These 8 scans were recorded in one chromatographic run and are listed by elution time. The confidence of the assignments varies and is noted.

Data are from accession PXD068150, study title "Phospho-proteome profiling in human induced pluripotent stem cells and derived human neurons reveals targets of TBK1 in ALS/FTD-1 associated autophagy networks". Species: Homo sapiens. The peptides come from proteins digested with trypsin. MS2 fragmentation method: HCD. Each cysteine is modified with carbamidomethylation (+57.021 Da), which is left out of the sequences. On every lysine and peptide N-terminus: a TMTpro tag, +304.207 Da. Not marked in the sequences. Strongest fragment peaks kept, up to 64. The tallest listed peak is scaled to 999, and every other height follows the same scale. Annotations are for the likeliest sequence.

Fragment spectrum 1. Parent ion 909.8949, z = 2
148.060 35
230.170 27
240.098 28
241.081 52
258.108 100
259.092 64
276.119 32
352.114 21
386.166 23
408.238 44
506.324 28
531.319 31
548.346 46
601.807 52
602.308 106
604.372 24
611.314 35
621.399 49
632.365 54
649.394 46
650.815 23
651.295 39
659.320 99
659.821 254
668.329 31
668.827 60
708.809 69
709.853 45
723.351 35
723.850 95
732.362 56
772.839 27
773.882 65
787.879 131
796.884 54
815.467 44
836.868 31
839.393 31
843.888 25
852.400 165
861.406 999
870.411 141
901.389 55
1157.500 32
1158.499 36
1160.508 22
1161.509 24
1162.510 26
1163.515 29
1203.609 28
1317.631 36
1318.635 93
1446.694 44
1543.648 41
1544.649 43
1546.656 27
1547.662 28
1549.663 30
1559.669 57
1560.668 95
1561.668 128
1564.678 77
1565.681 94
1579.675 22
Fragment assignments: y1 +E at 148.060, y2 +Q at 276.119, b2 +SR at 548.346, b3 +T at 649.394, y2-H2O at 258.108, y2-NH3 at 259.092, y3-H2O at 386.166, b2-NH3 at 531.319, b3-NH3 at 632.365, b5-H3PO4 at 815.467, b9-H3PO4++ at 601.807, b10-H3PO4 at 1317.631, b10-H3PO4++ at 659.320, b11-H3PO4++ at 723.351, a3 at 621.399
First choice: SRTPS[Phospho]ASNDDQQE, probability 90%; else SRTPSAS[Phospho]NDDQQE, probability 5%
Share of listed intensity explained: 17%
Bonds covered: 4 of 12
Protein: Small glutamine-rich tetratricopeptide repeat-containing protein alpha (SGTA, O43765)
Protein positions: 301-313
Measured neutral mass: 1817.775 Da

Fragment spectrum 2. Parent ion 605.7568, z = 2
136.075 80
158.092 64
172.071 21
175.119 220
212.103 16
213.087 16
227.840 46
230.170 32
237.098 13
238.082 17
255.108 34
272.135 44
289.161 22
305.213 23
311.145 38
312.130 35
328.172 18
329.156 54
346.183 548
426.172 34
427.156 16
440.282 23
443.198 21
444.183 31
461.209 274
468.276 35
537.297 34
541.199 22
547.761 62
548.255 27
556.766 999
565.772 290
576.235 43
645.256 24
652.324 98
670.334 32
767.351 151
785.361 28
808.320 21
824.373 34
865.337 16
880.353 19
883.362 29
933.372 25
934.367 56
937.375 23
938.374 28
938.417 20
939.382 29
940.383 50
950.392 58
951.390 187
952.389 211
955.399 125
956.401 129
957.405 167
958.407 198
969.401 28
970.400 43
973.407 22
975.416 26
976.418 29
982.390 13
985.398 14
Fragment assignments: y1 +R at 175.119, y2 +N at 289.161, y3 +G at 346.183, y4 +D at 461.209, y5 +D at 576.235, b1 +Y at 468.276, y1-NH3 at 158.092, y2-NH3 at 272.135, y3-H2O at 328.172, y3-NH3 at 329.156, y4-H2O at 443.198, y4-NH3 at 444.183, y6-H3PO4 at 645.256, b2-H3PO4 at 537.297, b3-H3PO4 at 652.324, b4-H3PO4 at 767.351, b5-H3PO4 at 824.373, b6-H3PO4 at 938.417, a1 at 440.282, p-H3PO4++ at 556.766, internal GN at 172.071, imm(Y) at 136.075, cleaved tag at 305.213
First choice: YS[Phospho]DDGNR, probability 99%
Share of listed intensity explained: 56%
Bonds covered: 6 of 6
Protein: RAB11-binding protein RELCH (RELCH, Q9P260)
Protein positions: 192-198
Measured neutral mass: 1209.499 Da

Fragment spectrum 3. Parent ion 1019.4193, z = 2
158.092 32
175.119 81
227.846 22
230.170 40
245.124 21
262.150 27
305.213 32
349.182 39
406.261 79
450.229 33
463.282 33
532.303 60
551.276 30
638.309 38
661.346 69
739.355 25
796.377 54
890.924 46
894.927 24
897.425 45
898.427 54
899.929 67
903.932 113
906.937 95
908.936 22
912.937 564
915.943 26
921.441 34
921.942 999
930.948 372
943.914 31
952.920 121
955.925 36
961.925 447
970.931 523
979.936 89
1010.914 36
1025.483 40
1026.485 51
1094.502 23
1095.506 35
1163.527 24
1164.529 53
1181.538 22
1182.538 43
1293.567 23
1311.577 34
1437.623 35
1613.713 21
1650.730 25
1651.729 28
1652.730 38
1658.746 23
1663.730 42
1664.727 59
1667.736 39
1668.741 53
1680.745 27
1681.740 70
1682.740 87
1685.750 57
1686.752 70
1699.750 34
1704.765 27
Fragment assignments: y1 +R at 175.119, y2 +S at 262.150, y3 +S at 349.182, y4 +T at 450.229, y5 +T at 551.276, y6 +S at 638.309, y7 +T at 739.355, y8 +G at 796.377, y9 +T at 897.425, y10 +Q at 1025.483, b1 +T at 406.261, b2 +G at 463.282, y1-NH3 at 158.092, y2-NH3 at 245.124, y11-H3PO4 at 1094.502, y12-H3PO4 at 1181.538, b3-H3PO4 at 532.303, b4-H3PO4 at 661.346, cleaved tag at 305.213, y10 M+1 at 1026.485
First choice: TGS[Phospho]ESS[Phospho]QTGTSTTSSR, probability 55%; else TGS[Phospho]ES[Phospho]SQTGTSTTSSR, probability 35%
Protein: Eukaryotic translation initiation factor 4B (EIF4B, P23588)
Protein positions: 420-435
Measured neutral mass: 2036.824 Da

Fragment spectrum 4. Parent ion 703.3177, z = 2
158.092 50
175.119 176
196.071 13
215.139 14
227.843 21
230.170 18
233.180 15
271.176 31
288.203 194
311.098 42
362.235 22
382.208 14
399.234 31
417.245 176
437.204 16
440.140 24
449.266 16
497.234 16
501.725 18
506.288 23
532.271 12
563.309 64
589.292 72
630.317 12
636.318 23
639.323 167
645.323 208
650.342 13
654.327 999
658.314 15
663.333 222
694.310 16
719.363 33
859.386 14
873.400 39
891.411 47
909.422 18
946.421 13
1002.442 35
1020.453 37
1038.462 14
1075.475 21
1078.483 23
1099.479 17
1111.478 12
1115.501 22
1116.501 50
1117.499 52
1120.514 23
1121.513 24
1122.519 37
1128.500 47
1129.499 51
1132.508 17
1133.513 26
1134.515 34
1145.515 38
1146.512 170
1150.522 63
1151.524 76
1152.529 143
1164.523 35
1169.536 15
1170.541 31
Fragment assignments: y1 +R at 175.119, y2 +L at 288.203, y3 +E at 417.245, y4 +D at 532.271, y5 +G at 589.292, b1 +G at 362.235, b2 +S at 449.266, b3 +G at 506.288, b4 +G at 563.309, b5 +S at 650.342, y1-NH3 at 158.092, y2-NH3 at 271.176, y3-H2O at 399.234, y6-H3PO4 at 658.314, y9-H3PO4 at 859.386, y10-H3PO4 at 946.421, b6-H3PO4 at 719.363, b8-H3PO4 at 891.411, b9-H3PO4 at 1020.453, p-H3PO4++ at 654.327, p-H2O++ at 694.310
First choice: GSGGSS[Phospho]GDELR, probability 98%
Share of listed intensity explained: 51%
Bonds covered: 10 of 10
Protein: Hepatoma-derived growth factor-related protein 2 (HDGFL2, Q7Z4V5)
Protein positions: 365-375
Measured neutral mass: 1404.621 Da

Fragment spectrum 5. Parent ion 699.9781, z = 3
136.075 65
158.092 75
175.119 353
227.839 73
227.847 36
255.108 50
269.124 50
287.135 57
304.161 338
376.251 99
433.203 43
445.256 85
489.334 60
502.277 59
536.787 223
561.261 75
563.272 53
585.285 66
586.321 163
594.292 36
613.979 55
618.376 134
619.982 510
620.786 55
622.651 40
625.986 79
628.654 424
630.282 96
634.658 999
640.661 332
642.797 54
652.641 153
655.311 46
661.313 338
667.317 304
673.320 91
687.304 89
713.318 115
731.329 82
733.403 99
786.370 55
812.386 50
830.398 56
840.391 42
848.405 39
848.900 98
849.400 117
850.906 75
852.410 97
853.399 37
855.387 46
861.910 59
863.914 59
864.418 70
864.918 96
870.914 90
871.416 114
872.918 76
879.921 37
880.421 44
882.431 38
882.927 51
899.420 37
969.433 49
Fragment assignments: y1 +R at 175.119, y2 +E at 304.161, y3 +E at 433.203, y4 +Q at 561.261, b1 +A at 376.251, b2 +L at 489.334, b3 +E at 618.376, b4 +D at 733.403, b5++ +R at 445.256, b6++ +N at 502.277, y1-NH3 at 158.092, y2-NH3 at 287.135, y5-H3PO4 at 630.282, y6-H3PO4 at 731.329, y7-H3PO4 at 830.398, b7-H3PO4++ at 536.787, b8-H3PO4++ at 586.321, b12-H3PO4++ at 848.900, p-H3PO4+++ at 667.317, b12-H3PO4++ M+1 at 849.400
First choice: ALEDRNS[Phospho]VTS[Phospho]QEER, probability 90%; else ALEDRNS[Phospho]VT[Phospho]SQEER, probability 5%
Share of listed intensity explained: 34%
Bonds covered: 10 of 13
Protein: Zinc finger protein 423 (ZNF423, Q2M1K9)
Protein positions: 41-54
Measured neutral mass: 2096.912 Da

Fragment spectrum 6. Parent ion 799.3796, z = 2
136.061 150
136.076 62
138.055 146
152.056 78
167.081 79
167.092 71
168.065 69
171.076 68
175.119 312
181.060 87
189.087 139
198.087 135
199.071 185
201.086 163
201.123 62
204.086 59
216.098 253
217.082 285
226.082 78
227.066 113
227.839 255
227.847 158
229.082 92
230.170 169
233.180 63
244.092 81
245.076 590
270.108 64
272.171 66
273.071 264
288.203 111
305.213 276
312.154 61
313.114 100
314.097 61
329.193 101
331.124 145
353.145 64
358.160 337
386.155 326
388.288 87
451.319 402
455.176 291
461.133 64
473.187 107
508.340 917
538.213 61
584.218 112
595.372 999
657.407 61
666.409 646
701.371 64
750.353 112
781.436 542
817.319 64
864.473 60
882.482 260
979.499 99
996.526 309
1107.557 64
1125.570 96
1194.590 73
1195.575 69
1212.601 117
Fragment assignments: none made
First choice: no reliable match
Measured neutral mass: 1596.745 Da

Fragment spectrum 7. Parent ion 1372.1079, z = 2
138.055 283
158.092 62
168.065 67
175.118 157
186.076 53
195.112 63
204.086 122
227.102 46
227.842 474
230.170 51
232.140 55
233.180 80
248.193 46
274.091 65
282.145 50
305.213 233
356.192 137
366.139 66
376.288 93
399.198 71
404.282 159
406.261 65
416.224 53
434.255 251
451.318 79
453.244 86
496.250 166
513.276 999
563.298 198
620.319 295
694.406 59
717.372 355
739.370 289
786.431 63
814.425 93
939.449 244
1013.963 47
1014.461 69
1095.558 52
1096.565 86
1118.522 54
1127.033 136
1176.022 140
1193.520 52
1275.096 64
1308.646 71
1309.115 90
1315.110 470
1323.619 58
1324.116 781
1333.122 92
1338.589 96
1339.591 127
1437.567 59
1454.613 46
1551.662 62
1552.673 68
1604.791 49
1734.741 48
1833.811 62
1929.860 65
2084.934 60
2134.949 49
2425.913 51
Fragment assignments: y1 +R at 175.118, y2 +G at 232.140, y4 +PS at 416.224, y5 +P at 513.276, y7 +PE at 739.370, y9 +AE at 939.449, b1 +E at 434.255, b2 +E at 563.298, b3 +G at 620.319, b4 +P at 717.372, b5 +P at 814.425, b8 +PPS at 1095.558, y1-NH3 at 158.092, y4-NH3 at 399.198, y5-NH3 at 496.250, y14-H3PO4 at 1338.589, y18-H3PO4 at 1734.741, a1 at 406.261, a5 at 786.431, internal PP at 195.112, internal EP at 227.102, internal PPS at 282.145, cleaved tag at 305.213, y14-H3PO4 M+1 at 1339.591
First choice: EEGPPPPSPDGAS[Phospho]SDAEPEPPSGR, probability 50%; else EEGPPPPSPDGASS[Phospho]DAEPEPPSGR, probability 40%; else EEGPPPPS[Phospho]PDGASSDAEPEPPSGR, probability 10%
Protein: Structural maintenance of chromosomes protein 4 (SMC4, Q9NTJ3)
Protein positions: 15-38
Measured neutral mass: 2742.201 Da

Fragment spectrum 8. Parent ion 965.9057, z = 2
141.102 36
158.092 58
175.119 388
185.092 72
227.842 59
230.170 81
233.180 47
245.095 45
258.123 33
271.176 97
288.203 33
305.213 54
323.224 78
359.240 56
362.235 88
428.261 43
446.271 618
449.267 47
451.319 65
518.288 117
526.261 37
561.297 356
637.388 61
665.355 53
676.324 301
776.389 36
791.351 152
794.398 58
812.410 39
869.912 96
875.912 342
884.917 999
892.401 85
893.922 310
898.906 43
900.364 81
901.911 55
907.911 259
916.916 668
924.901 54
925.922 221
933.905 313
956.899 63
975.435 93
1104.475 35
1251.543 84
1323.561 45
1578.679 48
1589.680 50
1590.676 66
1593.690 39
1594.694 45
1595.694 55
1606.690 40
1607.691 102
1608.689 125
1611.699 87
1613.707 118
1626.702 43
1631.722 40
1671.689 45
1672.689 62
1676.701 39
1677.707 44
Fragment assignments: y1 +R at 175.119, y2 +I at 288.203, y3 +A at 359.240, y4 +S at 446.271, y5 +D at 561.297, y6 +D at 676.324, y7 +D at 791.351, y8 +T at 892.401, b1 +G at 362.235, b2 +S at 449.267, y1-NH3 at 158.092, y2-NH3 at 271.176, y4-H2O at 428.261, y9-CH4SO at 975.435, y10-CH4SO at 1104.475, y11-CH4SO at 1251.543, b3-H3PO4 at 518.288, b4-H3PO4 at 665.355, b5-H3PO4 at 794.398, p-H3PO4++ at 916.916, p-CH4SO++ at 933.905, p-H2O++ at 956.899, cleaved tag at 305.213
First choice: GSS[Phospho]FEM[Oxidation]TDDDSAIR, probability 95%
Share of listed intensity explained: 48%
Bonds covered: 10 of 13
Protein: ATP-dependent RNA helicase DHX30 (DHX30, Q7L2E3)
Protein positions: 224-237
Measured neutral mass: 1929.797 Da